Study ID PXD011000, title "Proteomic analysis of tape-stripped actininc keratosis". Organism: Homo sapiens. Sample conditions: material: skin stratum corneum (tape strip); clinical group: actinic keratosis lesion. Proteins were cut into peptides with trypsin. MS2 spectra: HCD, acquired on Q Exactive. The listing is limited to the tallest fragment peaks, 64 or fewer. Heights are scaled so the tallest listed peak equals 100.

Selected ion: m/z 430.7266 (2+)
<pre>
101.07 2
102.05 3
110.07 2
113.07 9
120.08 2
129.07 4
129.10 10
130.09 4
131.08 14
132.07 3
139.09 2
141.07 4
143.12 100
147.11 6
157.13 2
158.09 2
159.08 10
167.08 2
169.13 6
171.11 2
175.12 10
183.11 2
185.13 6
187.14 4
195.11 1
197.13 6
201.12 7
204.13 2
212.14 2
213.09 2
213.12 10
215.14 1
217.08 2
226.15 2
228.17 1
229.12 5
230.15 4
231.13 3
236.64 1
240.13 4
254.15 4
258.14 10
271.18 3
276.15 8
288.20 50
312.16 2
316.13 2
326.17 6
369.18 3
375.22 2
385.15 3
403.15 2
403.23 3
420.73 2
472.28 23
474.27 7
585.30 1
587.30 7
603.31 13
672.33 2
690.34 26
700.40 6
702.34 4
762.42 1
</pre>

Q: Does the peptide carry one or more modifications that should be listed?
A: The answer is yes: carbamidomethylation on the N-terminus.

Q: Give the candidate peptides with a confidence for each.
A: {"[Carbamidomethyl]-LSEADIR": 0.85}

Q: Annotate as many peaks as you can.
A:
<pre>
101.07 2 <?>
102.05 3 <imm E>
110.07 2 <?>
113.07 9 <?>
120.08 2 <?>
129.07 4 <?>
129.10 10 <?>
130.09 4 <?>
131.08 14 <?>
132.07 3 <?>
139.09 2 <?>
141.07 4 <?>
143.12 100 <a1>
147.11 6 <?>
157.13 2 <?>
158.09 2 <y1-NH3>
159.08 10 <?>
167.08 2 <?>
169.13 6 <?>
171.11 2 <b1>
175.12 10 <y1>
183.11 2 <?>
185.13 6 <?>
187.14 4 <?>
195.11 1 <?>
197.13 6 <?>
201.12 7 <internal-DI-CO>
204.13 2 <?>
212.14 2 <?>
213.09 2 <?>
213.12 10 <?>
215.14 1 <?>
217.08 2 <internal-SE>
226.15 2 <?>
228.17 1 <?>
229.12 5 <internal-DI>
230.15 4 <a2>
231.13 3 <?>
236.64 1 <?>
240.13 4 <b2-H2O>
254.15 4 <?>
258.14 10 <b2>
271.18 3 <y2-NH3>
276.15 8 <?>
288.20 50 <y2>
312.16 2 <?>
316.13 2 <?>
326.17 6 <?>
369.18 3 <b3-H2O>
375.22 2 <?>
385.15 3 <?>
403.15 2 <internal-SEAD>
403.23 3 <y3>
420.73 2 <?>
472.28 23 <?>
474.27 7 <y4>
585.30 1 <y5-H2O>
587.30 7 <?>
603.31 13 <y5>
672.33 2 <y6-H2O>
690.34 26 <y6>
700.40 6 <?>
702.34 4 <?>
762.42 1 <?>
</pre>

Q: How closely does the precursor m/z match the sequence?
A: The calculated m/z is 430.7272, so the error is -1.5 ppm.

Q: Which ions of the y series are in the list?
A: y1, y2, y3, y4, y5 and y6.

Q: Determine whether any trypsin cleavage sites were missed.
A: No.

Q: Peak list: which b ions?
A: b1 and b2.